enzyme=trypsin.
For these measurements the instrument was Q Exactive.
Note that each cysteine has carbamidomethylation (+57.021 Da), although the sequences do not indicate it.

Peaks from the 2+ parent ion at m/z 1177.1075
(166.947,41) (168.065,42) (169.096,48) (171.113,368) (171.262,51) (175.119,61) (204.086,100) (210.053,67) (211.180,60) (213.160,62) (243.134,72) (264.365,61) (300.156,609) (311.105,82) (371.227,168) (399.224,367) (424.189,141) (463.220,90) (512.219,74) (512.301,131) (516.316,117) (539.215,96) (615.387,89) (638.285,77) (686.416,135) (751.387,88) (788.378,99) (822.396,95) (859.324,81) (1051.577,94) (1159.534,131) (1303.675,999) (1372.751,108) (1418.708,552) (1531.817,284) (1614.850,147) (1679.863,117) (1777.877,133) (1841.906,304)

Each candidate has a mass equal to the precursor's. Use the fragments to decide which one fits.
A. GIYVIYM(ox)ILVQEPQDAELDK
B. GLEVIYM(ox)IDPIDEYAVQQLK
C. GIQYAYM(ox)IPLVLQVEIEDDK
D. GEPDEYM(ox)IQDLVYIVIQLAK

B. The number of matched b and y ions is 1 for A, 12 for B, 1 for C and 0 for D.

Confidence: 99%
Annotation: y4 516.32, y5 615.39, y6 686.42, y11 1303.68, y12 1418.71, y13 1531.82, y15 1841.91, b2 171.11, b3 300.16, b4 399.22, b5 512.30, b7 822.40, y3-NH3 371.23, internal VI 213.16, internal LE 243.13, internal YM(ox) 311.11, internal IYM(ox) 424.19, internal EYAV 463.22, internal YM(ox)ID 539.22